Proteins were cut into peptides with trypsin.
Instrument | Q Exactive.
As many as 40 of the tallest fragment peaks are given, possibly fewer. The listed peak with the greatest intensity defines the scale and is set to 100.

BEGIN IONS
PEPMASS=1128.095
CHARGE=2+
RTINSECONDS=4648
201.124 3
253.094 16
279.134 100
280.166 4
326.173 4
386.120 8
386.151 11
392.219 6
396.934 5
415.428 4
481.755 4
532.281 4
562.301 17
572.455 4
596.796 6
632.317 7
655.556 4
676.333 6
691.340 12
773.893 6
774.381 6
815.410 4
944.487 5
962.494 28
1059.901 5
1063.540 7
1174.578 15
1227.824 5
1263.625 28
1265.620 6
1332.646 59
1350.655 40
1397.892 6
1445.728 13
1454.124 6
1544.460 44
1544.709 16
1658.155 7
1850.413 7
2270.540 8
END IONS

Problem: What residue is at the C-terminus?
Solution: Tyrosine [Y].

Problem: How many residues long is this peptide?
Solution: 21 residues in total.

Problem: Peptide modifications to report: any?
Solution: No, none to report.

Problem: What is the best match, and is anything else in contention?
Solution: HDPLVETGLTEASLTTVVLPY [99%]

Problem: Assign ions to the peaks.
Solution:
201.124 → int SL
253.094 → b2
279.134 → y2
326.173 → int DPL
392.219 → y3
532.281 → b10²⁺
562.301 → b5
596.796 → b11²⁺
632.317 → b12²⁺
691.340 → b6
773.893 → b15-H2O²⁺
774.381 → b7-H2O
944.487 → b9-H2O
962.494 → b9
1063.540 → b10
1174.578 → b11-H2O
1263.625 → b12
1332.646 → b13-H2O
1350.655 → b13
1445.728 → b14-H2O

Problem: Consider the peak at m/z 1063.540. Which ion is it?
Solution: The peak at m/z 1063.540 is b10: the first 10 residues (HDPLVETGLT), charge 1+.

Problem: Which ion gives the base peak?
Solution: The ion y2 gives the peak at m/z 279.134; it corresponds to the last 2 residues (PY), charge 1+.